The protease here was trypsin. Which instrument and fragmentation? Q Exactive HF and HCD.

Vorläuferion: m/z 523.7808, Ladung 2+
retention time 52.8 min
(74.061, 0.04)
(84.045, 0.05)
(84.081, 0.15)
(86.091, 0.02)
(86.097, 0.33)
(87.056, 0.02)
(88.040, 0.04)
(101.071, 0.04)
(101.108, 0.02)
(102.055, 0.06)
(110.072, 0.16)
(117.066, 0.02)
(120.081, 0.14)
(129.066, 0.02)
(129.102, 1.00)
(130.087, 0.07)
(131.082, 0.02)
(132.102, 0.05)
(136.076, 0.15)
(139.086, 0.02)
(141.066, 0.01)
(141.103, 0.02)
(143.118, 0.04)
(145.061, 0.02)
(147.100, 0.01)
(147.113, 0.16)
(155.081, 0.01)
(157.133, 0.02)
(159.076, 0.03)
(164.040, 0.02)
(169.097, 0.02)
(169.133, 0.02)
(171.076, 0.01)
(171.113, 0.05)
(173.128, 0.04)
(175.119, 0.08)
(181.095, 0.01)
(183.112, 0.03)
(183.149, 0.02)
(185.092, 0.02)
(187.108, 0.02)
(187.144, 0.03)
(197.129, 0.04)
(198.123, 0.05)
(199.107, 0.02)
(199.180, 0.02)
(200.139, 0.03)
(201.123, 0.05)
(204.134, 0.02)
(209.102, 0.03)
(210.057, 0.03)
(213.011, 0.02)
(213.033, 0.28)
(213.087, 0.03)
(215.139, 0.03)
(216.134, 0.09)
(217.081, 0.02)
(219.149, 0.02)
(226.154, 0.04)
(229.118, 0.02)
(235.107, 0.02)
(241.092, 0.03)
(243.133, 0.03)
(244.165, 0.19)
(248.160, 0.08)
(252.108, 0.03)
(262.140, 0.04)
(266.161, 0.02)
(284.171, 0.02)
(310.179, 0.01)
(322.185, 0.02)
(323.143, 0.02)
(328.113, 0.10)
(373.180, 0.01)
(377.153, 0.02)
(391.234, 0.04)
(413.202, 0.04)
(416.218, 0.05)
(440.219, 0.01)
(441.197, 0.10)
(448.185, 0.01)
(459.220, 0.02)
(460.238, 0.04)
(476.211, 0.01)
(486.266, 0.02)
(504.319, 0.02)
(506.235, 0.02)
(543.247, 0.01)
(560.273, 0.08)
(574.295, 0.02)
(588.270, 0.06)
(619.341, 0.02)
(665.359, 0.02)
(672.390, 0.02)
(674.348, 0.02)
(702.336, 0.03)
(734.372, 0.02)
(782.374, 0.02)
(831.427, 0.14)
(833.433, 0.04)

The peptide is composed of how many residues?
The peptide is 9 residues long.

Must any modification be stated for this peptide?
No modification to report.

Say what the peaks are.
84.081 (immonium K-NH3), 86.097 (immonium L/I), 88.040 (immonium D), 101.108 (immonium K), 120.081 (immonium F), 129.102 (y1-H2O), 130.087 (y1-NH3), 147.113 (y1), 198.123 (b2-H2O), 199.107 (b2-NH3), 216.134 (b2), 226.154 (y2-H2O), 244.165 (y2), 310.179 (y5++), 328.113 (internal-PDD), 391.234 (y3), 416.218 (y7++), 441.197 (internal-PDDL), 504.319 (y4), 543.247 (b5), 588.270 (internal-PDDLF), 619.341 (y5), 734.372 (y6), 831.427 (y7)

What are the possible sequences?
SKPDDLFPK (near certain, 99%)

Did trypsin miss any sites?
Zero.

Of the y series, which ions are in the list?
y1, y2, y3, y4, y5, y6 and y7.

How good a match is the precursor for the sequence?
Theoretical m/z = 523.7795, thus error = +2.5 ppm.